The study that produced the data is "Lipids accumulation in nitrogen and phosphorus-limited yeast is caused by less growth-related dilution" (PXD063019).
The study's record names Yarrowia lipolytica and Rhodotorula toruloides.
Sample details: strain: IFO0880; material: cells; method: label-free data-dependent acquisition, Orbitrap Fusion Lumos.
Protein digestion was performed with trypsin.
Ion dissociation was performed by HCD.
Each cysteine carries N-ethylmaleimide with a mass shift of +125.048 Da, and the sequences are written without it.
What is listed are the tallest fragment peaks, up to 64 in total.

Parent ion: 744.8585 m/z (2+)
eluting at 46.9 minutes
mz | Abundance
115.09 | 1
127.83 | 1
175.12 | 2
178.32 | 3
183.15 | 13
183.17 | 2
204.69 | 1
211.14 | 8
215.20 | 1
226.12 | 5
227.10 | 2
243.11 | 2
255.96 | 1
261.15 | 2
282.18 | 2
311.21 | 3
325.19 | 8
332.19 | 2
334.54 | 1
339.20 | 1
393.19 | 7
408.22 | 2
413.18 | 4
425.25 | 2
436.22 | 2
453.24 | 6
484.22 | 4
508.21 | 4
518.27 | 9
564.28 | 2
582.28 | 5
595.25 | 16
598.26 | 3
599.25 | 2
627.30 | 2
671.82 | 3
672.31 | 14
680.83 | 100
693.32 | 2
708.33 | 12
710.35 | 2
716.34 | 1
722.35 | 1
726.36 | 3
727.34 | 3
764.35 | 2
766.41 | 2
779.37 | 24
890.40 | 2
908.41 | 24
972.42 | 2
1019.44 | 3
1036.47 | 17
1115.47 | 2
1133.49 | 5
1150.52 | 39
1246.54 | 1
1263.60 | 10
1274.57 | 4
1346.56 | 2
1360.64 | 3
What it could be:
#1 GAPLNQEALSDSMR | 99%
Formula: C60H101N19O23S | Mass error: -0.9 ppm | Backbone bonds with an ion: 12 of 13 | Measured neutral mass: 1487.702 Da | Order not fixed by the main ion series: S12-M13
Peak labels: 175.12 is y(1), 183.15 is internal PL-28, 211.14 is internal PL, 226.12 is b(3), 243.11 is internal NQ, 282.18 is internal APL, 311.21 is a(4), 325.19 is internal PLN, 339.20 is b(4), 393.19 is y(3), 425.25 is a(5), 436.22 is b(5)-17, 453.24 is b(5), 508.21 is y(4), 564.28 is b(6)-17, 582.28 is internal PLNQE, 595.25 is y(5), 671.82 is y(12)-18^2, 672.31 is y(12)-17^2, 680.83 is y(12)^2, 693.32 is b(7)-17, 708.33 is y(6), 710.35 is b(7), 716.34 is y(13)^2, 764.35 is b(8)-17, 779.37 is y(7), 890.40 is y(8)-18, 908.41 is y(8), 1019.44 is y(9)-17, 1036.47 is y(9), 1133.49 is y(10)-17, 1150.52 is y(10), 1263.60 is y(11), 1360.64 is y(12)